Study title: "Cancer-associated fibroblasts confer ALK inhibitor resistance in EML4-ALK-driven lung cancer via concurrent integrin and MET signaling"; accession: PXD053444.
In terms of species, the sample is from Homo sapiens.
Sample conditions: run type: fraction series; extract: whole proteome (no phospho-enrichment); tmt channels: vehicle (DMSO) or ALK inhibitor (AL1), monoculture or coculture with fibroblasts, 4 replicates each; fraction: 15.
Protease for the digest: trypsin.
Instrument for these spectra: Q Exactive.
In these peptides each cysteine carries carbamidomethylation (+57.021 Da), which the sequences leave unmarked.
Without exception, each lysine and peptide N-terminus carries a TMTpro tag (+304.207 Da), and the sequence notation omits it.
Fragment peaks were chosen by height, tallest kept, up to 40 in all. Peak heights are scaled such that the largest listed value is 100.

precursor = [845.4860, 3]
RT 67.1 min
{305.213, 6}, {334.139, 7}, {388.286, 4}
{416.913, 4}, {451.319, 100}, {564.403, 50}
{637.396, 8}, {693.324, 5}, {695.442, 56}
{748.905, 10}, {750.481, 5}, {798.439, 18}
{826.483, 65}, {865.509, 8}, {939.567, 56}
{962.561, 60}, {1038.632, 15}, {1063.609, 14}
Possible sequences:
1. GKIEEDSEVLMMIK (prob. 90%)
Mods: only the fixed ones
Formula: C93[13C]21H195N19[15N]6O33S2
Calculated monoisotopic mass: 2533.4317 Da
Bonds covered: 6 of 13
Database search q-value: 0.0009
Protein match: Protein CutA (CUTA, O60888)
Taxon: Homo sapiens
Precursor neutral mass: 2533.436 Da
Peak identities:
305.213 tag ion
451.319 y1
564.403 y2
695.442 y3
748.905 b8++
798.439 b9++
826.483 y4
939.567 y5
1038.632 y6